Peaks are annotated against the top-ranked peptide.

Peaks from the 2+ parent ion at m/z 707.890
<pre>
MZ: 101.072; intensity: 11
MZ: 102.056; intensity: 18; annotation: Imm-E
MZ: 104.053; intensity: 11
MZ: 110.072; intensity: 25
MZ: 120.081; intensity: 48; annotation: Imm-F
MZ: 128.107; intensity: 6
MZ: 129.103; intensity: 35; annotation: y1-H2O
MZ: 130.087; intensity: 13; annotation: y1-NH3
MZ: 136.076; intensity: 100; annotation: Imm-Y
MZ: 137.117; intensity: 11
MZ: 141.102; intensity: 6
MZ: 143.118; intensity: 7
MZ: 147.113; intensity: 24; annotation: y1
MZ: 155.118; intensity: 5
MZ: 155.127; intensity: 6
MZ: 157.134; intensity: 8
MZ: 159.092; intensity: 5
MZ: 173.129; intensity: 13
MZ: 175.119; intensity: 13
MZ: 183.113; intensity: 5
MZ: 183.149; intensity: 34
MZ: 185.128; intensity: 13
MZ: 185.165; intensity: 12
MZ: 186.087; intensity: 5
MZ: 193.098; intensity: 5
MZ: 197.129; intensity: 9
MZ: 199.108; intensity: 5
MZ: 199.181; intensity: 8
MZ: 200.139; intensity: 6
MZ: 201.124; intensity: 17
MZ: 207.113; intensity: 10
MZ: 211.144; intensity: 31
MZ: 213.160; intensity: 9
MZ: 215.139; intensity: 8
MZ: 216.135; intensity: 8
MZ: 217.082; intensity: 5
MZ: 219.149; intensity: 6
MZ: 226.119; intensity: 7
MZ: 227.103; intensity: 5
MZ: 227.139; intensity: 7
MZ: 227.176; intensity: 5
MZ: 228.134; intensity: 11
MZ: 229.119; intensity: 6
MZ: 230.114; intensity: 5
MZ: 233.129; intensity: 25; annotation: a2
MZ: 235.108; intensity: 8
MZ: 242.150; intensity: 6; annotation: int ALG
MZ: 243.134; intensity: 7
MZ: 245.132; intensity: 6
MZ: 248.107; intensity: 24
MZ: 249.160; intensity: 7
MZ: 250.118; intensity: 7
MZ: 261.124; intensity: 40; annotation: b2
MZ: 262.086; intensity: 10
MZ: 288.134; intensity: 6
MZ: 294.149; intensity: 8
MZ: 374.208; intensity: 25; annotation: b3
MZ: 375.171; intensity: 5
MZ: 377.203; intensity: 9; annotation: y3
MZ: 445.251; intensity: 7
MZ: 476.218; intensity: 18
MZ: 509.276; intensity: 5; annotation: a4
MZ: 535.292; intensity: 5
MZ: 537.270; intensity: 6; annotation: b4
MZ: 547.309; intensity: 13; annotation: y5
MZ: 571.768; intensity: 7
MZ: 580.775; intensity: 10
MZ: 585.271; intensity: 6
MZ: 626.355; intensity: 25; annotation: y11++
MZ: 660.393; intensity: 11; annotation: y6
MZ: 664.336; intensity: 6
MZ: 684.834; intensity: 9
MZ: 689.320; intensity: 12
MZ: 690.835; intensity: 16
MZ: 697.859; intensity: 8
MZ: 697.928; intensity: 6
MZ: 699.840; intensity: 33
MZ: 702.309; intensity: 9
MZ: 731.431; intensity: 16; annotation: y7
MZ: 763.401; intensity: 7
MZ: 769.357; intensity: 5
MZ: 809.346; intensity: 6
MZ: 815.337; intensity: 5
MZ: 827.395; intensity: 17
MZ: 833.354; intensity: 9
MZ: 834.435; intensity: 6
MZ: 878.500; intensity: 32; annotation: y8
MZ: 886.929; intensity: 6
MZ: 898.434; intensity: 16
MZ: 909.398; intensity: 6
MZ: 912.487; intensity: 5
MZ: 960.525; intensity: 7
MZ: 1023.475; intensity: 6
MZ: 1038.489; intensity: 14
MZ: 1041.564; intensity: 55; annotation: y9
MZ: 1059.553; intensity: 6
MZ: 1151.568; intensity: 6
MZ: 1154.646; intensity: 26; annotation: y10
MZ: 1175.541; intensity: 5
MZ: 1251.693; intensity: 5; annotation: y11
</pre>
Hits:
  YPIYFALGLTEK	0.99
Elemental formula: C70H103N13O18
Intensity explained: 42%
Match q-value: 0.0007
Species: Drosophila melanogaster
Precursor neutral mass: 1413.765 Da
Order not shown by the fragments: G8-L9, T10-E11

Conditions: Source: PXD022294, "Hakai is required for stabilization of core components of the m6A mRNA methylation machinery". Source species: Drosophila melanogaster. Sample details: strain: S2R+; material: cells; silac mix: Hakai knockdown (heavy) vs lacZ control knockdown (light), forward. The sample was digested using trypsin. Precursors were fragmented using HCD; instrument: Q Exactive Plus.